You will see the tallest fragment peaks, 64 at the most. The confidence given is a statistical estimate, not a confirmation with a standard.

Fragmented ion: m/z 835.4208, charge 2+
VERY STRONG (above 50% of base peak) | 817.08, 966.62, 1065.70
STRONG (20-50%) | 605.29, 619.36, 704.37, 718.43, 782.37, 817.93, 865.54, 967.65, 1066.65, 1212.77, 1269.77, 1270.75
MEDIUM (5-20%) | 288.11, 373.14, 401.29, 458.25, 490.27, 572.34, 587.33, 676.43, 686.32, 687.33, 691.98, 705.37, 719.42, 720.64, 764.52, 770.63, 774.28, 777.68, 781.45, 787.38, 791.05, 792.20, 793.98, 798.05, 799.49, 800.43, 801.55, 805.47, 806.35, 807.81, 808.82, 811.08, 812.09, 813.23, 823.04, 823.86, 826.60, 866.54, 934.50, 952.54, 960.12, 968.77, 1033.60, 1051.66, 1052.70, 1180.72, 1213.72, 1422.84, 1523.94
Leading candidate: GDDLGFVTFVEELTK, 99%
Theoretical neutral mass: 1668.8247 Da
Mass error: +1.4 ppm
Matched intensity: 69%
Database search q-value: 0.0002
Fragment assignments: b3 at 288.11, a4 at 373.14, b4 at 401.29, b5 at 458.25, y4 at 490.27, b6-H2O at 587.33, b6 at 605.29, y5 at 619.36, a7 at 676.43, b7-H2O at 686.32, b7-H2O isotope at 687.33, y12(2+) at 691.98, b7 at 704.37, b7 isotope at 705.37, y6 at 718.43, y6 isotope at 719.42, b8-H2O at 787.38, y14-H2O(2+) at 798.05, b8 at 805.47, b8 isotope at 806.35, parent-H2O(2+) at 826.60, y7 at 865.54, y7 isotope at 866.54, b9-H2O at 934.50, b9 at 952.54, y8 at 966.62, y8 isotope at 967.65, b10-H2O at 1033.60, b10 at 1051.66, b10 isotope at 1052.70, y9 at 1065.70, y9 isotope at 1066.65, b11 at 1180.72, y10 at 1212.77, y10 isotope at 1213.72, y11 at 1269.77, y11 isotope at 1270.75, b13 at 1422.84, b14 at 1523.94

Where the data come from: Organism of origin: Chlamydomonas reinhardtii. Proteins were subjected to digestion with trypsin. MS2 resolution: low (0.5 m/z tolerance).